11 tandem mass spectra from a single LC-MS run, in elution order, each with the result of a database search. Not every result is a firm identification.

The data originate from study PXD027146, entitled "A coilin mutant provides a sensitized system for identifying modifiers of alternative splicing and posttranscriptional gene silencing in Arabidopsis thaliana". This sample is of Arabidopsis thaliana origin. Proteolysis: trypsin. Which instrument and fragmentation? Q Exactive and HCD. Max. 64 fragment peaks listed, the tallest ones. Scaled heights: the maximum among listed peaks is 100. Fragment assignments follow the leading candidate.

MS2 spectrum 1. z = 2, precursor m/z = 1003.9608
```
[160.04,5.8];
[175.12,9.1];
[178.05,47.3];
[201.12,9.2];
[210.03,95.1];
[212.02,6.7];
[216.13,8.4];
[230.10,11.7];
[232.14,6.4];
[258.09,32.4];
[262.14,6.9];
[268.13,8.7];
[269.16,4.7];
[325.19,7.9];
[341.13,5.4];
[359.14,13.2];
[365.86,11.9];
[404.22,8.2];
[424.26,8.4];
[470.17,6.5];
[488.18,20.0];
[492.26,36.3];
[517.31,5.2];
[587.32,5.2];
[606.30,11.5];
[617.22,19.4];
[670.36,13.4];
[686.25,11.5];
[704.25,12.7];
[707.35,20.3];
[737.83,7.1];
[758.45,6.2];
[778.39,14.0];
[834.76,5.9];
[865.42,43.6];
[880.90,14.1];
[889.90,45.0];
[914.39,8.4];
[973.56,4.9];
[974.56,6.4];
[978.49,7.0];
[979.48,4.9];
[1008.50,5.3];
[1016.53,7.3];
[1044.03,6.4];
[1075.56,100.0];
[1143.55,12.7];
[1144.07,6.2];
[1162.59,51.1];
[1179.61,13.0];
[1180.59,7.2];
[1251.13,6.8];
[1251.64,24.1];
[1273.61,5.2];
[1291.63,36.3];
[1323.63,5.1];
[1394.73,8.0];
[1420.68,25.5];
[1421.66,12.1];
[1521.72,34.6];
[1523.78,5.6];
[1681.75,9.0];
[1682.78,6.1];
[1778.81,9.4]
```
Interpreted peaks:
175.12,y1 +R
232.14,y2 +G
492.26,y4 +PY
606.30,y5 +N
707.35,y6 +T
778.39,y7 +A
865.42,y8 +S
978.49,y9 +I
1075.56,y10 +P
1162.59,y11 +S
1291.63,y12 +E
1420.68,y13 +E
1521.72,y14 +T
1681.75,y15 +C[+57.0215]
1778.81,y16 +P
889.90,y16^2
1273.61,y12-18
880.90,y16-18^2
201.12,a2
230.10,internal PC[+57.0215]-28
258.09,internal PC[+57.0215]
341.13,internal PC[+57.0215]T-18
359.14,internal PC[+57.0215]T
488.18,internal PC[+57.0215]TE
617.22,internal PC[+57.0215]TEE
Match: EVPC[+57.0215]TEESPISATNPYGR, probability 0.99

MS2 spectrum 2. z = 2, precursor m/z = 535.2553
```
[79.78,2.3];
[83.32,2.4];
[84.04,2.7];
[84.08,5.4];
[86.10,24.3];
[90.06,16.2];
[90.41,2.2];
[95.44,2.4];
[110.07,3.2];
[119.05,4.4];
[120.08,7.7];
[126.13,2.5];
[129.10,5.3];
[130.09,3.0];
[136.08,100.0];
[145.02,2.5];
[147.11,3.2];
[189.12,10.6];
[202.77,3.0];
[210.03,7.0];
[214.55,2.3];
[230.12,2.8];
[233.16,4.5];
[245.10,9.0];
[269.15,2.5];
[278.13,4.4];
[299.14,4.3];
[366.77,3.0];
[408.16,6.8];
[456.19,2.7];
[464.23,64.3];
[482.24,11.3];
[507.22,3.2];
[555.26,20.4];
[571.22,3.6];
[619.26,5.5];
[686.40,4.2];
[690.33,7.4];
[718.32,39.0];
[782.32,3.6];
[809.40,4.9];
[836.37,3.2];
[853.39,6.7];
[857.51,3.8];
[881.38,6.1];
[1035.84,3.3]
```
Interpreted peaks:
90.06,y1 +A
189.12,y2 +V
555.26,b5
718.32,b6 +Y
881.38,b7 +Y
690.33,a6
853.39,a7
245.10,internal PM[+15.9949]
408.16,internal PM[+15.9949]Y
456.19,internal PNPM[+15.9949]
571.22,internal PM[+15.9949]YY
619.26,internal PNPM[+15.9949]Y
782.32,internal PNPM[+15.9949]YY
136.08,imm(Y)
Match: VPNPM[+15.9949]YYVA, probability 0.95

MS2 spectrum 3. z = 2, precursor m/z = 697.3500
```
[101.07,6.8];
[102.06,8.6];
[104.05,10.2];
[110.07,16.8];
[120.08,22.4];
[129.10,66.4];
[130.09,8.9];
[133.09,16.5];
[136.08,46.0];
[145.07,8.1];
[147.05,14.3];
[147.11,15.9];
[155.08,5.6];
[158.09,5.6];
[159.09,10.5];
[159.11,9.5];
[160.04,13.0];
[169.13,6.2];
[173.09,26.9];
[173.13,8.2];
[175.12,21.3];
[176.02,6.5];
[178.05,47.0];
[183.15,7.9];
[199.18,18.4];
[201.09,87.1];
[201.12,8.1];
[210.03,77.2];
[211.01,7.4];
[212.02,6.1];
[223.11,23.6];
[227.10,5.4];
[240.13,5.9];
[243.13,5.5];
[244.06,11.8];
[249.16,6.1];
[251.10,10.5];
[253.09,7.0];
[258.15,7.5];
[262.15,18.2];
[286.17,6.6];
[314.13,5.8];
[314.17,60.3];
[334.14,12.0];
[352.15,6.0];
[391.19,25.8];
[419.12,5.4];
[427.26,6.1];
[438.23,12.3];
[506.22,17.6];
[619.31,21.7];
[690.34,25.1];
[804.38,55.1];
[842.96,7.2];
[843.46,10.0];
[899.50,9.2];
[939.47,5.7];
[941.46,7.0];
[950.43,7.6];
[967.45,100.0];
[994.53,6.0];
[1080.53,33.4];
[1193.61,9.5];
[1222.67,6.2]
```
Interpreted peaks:
175.12,y1 +R
262.15,y2 +S
391.19,y3 +E
506.22,y4 +D
619.31,y5 +I
690.34,y6 +A
804.38,y7 +N
967.45,y8 +Y
1080.53,y9 +L
1193.61,y10 +L
201.09,b2 +AE
314.17,b3 +L
427.26,b4 +L
158.09,y1-17
950.43,y8-17
173.09,a2
286.17,a3
243.13,internal EL
102.06,imm(E)
136.08,imm(Y)
Match: AELLYNAIDESR, probability 0.99

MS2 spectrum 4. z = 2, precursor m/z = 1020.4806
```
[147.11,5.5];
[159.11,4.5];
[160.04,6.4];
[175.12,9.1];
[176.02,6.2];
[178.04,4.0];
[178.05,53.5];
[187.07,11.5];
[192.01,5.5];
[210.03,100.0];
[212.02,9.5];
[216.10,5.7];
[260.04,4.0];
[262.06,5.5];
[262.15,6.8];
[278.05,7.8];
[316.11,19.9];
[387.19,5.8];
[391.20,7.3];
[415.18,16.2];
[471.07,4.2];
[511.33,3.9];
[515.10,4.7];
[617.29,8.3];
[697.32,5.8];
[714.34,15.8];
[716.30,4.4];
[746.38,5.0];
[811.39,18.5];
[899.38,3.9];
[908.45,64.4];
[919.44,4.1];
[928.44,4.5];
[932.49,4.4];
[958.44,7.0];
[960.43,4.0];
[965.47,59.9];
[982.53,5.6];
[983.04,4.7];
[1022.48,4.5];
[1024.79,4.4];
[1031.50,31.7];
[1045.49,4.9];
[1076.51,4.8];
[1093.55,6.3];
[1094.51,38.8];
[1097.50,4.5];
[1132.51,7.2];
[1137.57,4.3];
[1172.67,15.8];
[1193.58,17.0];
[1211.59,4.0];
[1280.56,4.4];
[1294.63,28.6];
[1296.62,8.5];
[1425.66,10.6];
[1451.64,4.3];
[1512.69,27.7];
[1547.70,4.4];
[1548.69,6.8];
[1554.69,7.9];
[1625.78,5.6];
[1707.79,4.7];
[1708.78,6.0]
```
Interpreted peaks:
175.12,y1 +R
391.20,y3 +ES
617.29,y5 +PE
714.34,y6 +P
811.39,y7 +P
908.45,y8 +P
965.47,y9 +G
1094.51,y10 +E
1193.58,y11 +V
1294.63,y12 +T
1425.66,y13 +M
1512.69,y14 +S
1625.78,y15 +I
187.07,b2 +GE
316.11,b3 +E
415.18,b4 +V
1132.51,b11
697.32,y6-17
1076.51,y10-18
928.44,b9-18
387.19,a4
Match: GEEVISMTVEGPPPPEESR, probability 0.99

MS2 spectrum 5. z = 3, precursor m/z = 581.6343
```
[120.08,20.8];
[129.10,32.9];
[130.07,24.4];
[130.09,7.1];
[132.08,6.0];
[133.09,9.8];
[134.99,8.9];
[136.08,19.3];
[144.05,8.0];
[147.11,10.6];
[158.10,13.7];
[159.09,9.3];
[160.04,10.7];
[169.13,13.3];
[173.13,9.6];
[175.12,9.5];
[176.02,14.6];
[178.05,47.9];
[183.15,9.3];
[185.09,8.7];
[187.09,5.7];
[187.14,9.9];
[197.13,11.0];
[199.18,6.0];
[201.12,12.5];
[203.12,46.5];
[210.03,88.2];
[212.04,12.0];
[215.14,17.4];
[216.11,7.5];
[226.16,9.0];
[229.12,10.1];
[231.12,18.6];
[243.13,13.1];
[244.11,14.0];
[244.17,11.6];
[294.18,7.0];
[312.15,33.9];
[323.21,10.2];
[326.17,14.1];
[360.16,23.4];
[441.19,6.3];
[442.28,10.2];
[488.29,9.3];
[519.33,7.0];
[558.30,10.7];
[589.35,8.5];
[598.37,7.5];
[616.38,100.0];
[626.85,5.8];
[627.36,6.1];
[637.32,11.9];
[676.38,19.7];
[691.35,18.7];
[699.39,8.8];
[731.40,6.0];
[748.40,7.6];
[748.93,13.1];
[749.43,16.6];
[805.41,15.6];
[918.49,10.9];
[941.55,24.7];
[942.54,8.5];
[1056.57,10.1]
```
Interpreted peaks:
147.11,y1 +K
294.18,y2 +F
519.33,y4 +PK
616.38,y5 +P
731.40,y6 +D
941.55,y8 +PL
1056.57,y9 +D
626.85,y11^2 +PV
231.12,b2 +MV
360.16,b3 +E
129.10,y1-18
130.09,y1-17
203.12,a2
312.15,internal PVD
323.21,internal PPK
326.17,internal DPL
441.19,internal DPLD
637.32,internal PVDPLD
120.08,imm(F)
627.36,y11^2+i
Match: MVEMPVDPLDPPKFK, probability 0.99

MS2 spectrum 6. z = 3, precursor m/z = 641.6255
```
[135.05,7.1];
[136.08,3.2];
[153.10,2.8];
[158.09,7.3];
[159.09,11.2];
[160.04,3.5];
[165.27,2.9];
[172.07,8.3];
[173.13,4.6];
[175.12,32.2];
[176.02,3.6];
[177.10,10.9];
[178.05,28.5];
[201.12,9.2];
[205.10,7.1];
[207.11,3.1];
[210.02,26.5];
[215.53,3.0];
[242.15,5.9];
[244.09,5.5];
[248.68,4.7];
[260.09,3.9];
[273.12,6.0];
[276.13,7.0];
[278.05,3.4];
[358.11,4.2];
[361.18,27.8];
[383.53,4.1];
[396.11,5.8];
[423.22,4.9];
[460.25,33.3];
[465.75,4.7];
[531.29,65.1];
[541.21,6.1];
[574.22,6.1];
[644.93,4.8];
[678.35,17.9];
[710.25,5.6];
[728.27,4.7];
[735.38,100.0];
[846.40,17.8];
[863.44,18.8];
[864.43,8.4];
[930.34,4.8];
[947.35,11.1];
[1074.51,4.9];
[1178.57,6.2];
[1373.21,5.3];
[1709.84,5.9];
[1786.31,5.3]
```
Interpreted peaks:
175.12,y1 +R
361.18,y3 +AD
460.25,y4 +V
531.29,y5 +A
678.35,y6 +F
735.38,y7 +G
863.44,y8 +Q
1178.57,y11 +SDL
172.07,b2 +GN
947.35,b9
158.09,y1-17
273.12,y2-17
846.40,y8-17
423.22,y8-18^2
728.27,b7-17
177.10,internal GF-28
205.10,internal GF
242.15,internal LQ
244.09,internal DQ
260.09,internal SGD
276.13,internal GFA
159.09,imm(W)
Match: GNSGDQWSDLQGFAVADR, probability 0.99

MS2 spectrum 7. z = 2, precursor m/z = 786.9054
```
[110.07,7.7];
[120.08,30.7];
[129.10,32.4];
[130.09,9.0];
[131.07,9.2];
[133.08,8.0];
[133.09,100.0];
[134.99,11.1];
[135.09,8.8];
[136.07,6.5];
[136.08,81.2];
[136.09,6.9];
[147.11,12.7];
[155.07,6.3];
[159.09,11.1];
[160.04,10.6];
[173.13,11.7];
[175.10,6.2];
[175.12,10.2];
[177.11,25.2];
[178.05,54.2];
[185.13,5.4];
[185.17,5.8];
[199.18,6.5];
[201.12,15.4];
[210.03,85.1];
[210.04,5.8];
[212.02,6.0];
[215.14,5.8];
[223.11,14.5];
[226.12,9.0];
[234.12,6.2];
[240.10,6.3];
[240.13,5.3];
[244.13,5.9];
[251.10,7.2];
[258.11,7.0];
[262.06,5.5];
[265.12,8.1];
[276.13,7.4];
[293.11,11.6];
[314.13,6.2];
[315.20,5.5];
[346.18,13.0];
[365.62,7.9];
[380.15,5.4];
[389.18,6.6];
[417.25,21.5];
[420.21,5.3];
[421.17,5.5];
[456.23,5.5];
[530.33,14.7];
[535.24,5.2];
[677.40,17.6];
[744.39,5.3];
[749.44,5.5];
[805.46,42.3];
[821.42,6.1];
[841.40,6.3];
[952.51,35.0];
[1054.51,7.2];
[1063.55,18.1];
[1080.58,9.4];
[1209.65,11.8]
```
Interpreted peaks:
147.11,y1 +K
417.25,y4 +GNV
530.33,y5 +L
677.40,y6 +F
805.46,y8 +GA
952.51,y9 +F
1080.58,y10 +Q
1209.65,y11 +E
201.12,b2 +LS
129.10,y1-18
130.09,y1-17
1063.55,y10-17
346.18,b3-18
173.13,a2
276.13,internal FGA
380.15,internal SYE
421.17,internal YEQ
120.08,imm(F)
136.08,imm(Y)
Match: LSYEQFGAFLGNVK, probability 0.99

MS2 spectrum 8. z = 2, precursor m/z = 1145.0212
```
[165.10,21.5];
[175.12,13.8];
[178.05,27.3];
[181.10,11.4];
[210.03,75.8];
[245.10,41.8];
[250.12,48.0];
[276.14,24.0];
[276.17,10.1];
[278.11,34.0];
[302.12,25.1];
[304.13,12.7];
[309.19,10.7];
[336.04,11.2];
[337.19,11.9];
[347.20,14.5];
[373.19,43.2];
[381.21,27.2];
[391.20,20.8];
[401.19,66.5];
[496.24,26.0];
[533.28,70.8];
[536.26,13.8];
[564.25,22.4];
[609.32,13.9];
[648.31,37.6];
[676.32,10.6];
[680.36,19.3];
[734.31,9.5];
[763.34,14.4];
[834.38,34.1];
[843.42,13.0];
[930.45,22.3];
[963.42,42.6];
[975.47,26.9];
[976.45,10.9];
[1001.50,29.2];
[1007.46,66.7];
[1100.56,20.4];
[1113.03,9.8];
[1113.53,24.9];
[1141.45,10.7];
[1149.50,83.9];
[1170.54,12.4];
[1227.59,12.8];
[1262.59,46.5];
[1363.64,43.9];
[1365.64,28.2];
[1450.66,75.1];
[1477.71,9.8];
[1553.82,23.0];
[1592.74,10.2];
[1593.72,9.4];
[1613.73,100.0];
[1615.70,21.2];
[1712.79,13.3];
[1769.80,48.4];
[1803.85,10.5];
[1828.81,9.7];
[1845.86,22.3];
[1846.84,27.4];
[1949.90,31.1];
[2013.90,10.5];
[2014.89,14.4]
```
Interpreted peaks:
175.12,y1 +R
276.17,y2 +T
347.20,y3 +A
533.28,y4 +W
648.31,y5 +D
763.34,y6 +D
834.38,y7 +A
963.42,y8 +E
1149.50,y9 +W
1262.59,y10 +L
1363.64,y11 +T
1450.66,y12 +S
1613.73,y13 +Y
1712.79,y14 +V
1769.80,y15 +G
1007.46,y17^2 +PM[+15.9949]
276.14,b2 +FQ
373.19,b3 +P
676.32,b6 +M[+15.9949]GV
1949.90,y17-64
1113.03,precursor-64^2
245.10,internal PM[+15.9949]
302.12,internal PM[+15.9949]G
304.13,internal M[+15.9949]GV
401.19,internal PM[+15.9949]GV
564.25,internal PM[+15.9949]GVY
1113.53,precursor-64^2+i
Match: FQPM[+15.9949]GVYSTLWEADDWATR, probability 0.99

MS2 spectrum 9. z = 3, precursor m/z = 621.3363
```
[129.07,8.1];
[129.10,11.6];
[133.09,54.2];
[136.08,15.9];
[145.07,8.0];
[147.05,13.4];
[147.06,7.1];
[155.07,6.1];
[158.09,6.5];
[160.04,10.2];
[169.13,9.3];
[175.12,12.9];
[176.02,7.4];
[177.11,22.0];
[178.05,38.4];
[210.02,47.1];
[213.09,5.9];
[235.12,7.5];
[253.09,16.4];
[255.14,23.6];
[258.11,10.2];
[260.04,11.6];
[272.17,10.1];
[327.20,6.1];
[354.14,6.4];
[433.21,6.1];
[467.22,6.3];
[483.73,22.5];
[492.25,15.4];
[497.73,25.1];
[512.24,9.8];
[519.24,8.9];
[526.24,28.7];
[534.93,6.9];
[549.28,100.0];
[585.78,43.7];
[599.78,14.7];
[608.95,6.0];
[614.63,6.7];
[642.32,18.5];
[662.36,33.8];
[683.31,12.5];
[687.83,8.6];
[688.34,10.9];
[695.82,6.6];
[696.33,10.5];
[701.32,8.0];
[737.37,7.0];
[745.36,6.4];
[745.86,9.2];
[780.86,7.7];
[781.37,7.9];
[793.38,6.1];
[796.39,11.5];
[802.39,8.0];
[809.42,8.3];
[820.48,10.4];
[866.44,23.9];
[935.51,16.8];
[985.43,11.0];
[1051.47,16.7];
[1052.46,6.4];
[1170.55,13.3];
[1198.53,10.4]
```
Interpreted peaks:
820.48,y7
935.51,y8 +D
253.09,b2 +DH
354.14,b3 +T
467.22,b4 +I
701.32,b6 +FS
129.10,y1-18
683.31,b6-18
796.39,b7-18
Match: DHTIFSLIDGLVKFEK, probability 0.90

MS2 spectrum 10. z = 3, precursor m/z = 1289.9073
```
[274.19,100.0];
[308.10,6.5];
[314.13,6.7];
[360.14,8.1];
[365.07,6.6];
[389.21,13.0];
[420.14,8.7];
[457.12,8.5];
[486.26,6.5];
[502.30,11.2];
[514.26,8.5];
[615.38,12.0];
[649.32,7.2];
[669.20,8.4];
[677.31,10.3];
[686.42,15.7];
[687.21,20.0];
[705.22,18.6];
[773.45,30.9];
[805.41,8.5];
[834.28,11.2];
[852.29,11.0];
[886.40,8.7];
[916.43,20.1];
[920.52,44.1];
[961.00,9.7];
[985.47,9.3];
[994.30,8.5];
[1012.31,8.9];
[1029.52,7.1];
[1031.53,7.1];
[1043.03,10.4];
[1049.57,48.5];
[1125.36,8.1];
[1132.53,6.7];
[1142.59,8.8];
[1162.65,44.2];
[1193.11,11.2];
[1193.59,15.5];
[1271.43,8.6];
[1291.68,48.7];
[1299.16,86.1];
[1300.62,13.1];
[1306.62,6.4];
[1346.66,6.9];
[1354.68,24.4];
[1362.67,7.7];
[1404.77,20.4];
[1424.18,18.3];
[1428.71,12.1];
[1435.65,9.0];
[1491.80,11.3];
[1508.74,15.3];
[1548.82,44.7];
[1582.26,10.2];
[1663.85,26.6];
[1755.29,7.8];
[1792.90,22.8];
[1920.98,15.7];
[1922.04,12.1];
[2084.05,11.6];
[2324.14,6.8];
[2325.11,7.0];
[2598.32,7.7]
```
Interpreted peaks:
274.19,y2 +VR
389.21,y3 +D
502.30,y4 +L
615.38,y5 +L
686.42,y6 +A
773.45,y7 +S
920.52,y8 +F
1049.57,y9 +E
1162.65,y10 +I
1291.68,y11 +E
1404.77,y12 +L
1491.80,y13 +S
1548.82,y14 +G
1663.85,y15 +D
1792.90,y16 +E
1920.98,y17 +K
961.00,y17^2
2084.05,y18 +Y
1142.59,y20^2 +SL
1193.11,y21^2 +T
1299.16,y23^2 +PD
1428.71,y25^2 +MQ
1508.74,y26^2 +C[+57.0215]
1582.26,y27^2 +F
360.14,b3 +TEE
705.22,b6 +DDD
852.29,b7 +F
1012.31,b8 +C[+57.0215]
1271.43,b10 +MQ
1354.68,y24-17^2
687.21,b6-18
834.28,b7-18
994.30,b8-18
1125.36,b9-18
308.10,internal FC[+57.0215]
314.13,internal PDT
420.14,internal C[+57.0215]MQ
677.31,internal PDTSLY
Match: TEEDDDFC[+57.0215]MQPDTSLYKEDGSLEIEFSALLDVR, probability 0.99

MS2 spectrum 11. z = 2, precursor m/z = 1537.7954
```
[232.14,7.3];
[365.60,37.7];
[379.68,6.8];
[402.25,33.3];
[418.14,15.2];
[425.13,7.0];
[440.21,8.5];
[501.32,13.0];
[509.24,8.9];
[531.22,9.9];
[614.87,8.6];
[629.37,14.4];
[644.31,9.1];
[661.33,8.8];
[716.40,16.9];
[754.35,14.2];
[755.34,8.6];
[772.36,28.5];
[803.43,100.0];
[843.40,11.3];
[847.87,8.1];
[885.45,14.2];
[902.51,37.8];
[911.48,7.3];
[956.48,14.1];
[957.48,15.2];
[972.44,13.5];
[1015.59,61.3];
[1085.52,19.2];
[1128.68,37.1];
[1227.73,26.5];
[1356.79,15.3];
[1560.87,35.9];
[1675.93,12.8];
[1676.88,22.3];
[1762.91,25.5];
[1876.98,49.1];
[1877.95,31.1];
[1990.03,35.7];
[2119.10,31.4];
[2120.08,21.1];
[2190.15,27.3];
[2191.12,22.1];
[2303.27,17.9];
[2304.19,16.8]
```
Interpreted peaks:
232.14,y2 +GR
402.25,y4 +GL
501.32,y5 +V
629.37,y7 +GA
716.40,y8 +S
803.43,y9 +S
902.51,y10 +V
1015.59,y11 +L
1128.68,y12 +I
1227.73,y13 +V
1356.79,y14 +E
1560.87,y16 +GF
1675.93,y17 +D
1762.91,y18 +S
1876.98,y19 +N
1990.03,y20 +L
2119.10,y21 +E
2190.15,y22 +A
2303.27,y23 +L
644.31,b6
772.36,b7 +Q
885.45,b8 +L
956.48,b9 +A
1085.52,b10 +E
754.35,b7-18
755.34,b7-17
418.14,internal C[+57.0215]EQ
531.22,internal LC[+57.0215]EQ
957.48,b9+i
Match: LGALC[+57.0215]EQLAELNSDGFEVILVSSGAVGLGR, probability 0.50; or LGAIC[+57.0215]EQLAELNSDGFEVILVSSGAVGLGR, probability 0.50
Mass alone cannot separate the I and L versions.